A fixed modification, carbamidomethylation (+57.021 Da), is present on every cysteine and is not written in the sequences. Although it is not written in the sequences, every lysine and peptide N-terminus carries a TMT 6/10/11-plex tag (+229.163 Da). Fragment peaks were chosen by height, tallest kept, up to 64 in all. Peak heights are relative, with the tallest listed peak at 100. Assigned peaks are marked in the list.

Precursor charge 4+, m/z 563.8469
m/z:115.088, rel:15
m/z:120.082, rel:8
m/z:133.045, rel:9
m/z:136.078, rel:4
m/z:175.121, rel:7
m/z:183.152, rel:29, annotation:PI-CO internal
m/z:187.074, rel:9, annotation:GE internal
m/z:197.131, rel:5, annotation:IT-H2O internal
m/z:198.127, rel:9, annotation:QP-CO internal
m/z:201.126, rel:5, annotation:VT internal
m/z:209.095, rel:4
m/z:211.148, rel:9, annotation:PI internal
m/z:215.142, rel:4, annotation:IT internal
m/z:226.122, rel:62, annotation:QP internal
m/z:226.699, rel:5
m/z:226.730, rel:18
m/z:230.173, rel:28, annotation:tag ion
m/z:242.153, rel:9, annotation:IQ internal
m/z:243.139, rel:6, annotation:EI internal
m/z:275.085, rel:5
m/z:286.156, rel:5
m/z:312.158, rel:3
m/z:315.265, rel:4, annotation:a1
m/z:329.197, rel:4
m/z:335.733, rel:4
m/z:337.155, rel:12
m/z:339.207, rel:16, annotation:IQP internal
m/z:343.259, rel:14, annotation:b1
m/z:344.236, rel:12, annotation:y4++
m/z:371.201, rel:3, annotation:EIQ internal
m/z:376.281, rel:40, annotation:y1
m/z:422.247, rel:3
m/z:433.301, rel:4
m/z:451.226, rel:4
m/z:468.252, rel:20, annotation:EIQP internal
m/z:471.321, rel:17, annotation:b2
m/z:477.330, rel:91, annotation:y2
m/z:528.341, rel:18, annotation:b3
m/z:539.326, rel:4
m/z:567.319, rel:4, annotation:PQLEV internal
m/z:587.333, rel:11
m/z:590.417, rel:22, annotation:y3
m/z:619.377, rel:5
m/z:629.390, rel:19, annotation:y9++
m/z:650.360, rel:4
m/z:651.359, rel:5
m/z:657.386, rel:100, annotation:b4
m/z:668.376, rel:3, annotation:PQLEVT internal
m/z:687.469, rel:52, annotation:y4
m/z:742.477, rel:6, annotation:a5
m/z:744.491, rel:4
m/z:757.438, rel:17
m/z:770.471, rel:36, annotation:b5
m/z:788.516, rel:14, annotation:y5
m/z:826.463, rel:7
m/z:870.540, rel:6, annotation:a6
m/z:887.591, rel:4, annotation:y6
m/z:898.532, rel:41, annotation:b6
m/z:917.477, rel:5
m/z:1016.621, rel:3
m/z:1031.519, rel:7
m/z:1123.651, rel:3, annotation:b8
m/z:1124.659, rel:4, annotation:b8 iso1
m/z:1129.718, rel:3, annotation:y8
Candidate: LQGEIQPQLEVTPITK (confidence 99%)
PTMs: only the fixed ones
Molecular formula: C96[13C]8H176N22[15N]2O30
Theoretical neutral mass: 2251.3193 Da
Intensity explained: 80%
Bonds covered: 14 of 15
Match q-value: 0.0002
Precursor neutral mass: 2251.358 Da
Stretches of unproven order: L9-E10

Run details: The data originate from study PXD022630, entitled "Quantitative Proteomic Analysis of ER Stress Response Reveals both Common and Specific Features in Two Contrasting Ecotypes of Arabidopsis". Taxonomy: Arabidopsis thaliana. Sample conditions: material: whole seedlings. Digestion was done with trypsin. Precursors were fragmented using HCD; instrument: Q Exactive.